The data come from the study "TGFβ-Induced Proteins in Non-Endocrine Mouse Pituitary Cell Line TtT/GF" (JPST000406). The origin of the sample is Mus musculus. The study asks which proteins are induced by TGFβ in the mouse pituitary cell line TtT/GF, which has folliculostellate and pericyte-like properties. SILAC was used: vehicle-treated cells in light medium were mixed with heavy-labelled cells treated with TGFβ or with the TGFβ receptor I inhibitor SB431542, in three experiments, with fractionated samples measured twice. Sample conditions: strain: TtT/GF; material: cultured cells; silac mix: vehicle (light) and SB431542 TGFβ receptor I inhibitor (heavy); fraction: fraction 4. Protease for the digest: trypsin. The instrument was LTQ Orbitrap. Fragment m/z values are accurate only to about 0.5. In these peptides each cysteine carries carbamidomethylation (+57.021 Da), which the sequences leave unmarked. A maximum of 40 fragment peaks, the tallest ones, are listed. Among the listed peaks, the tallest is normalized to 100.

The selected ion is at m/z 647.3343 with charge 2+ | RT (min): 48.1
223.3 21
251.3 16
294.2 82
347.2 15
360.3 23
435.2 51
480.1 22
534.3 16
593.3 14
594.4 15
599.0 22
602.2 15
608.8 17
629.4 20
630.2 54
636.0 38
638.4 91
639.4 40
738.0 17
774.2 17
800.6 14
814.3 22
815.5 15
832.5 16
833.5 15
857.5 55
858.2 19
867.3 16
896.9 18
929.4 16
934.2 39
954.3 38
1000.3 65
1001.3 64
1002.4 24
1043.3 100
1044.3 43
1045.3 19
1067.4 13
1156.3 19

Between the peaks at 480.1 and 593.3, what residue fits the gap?
The gap equals 113.2 and corresponds to leucine or isoleucine (L/I), which has a residue mass of 113.1.

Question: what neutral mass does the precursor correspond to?
(m/z − 1.00728) × 2 = 1292.654 Da.

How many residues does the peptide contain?
Length: 10 residues.

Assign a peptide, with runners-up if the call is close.
1) HINDLYEDLR[+6.0201] (confidence 0.99)

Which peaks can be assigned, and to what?
294.2  y2
814.3  y6
929.4  y7
1043.3  y8
1156.3  y9
480.1  b4
593.3  b5
1000.3  b8
347.2  b3-H2O
867.3  b7-H2O
638.4  p-H2O(2+)
815.5  y6+i
1044.3  y8+i

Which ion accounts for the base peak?
The signal at m/z 1043.3 is annotated y8: the last 8 residues (NDLYEDLR), charge 1+.

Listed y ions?
y2, y6, y7, y8 and y9.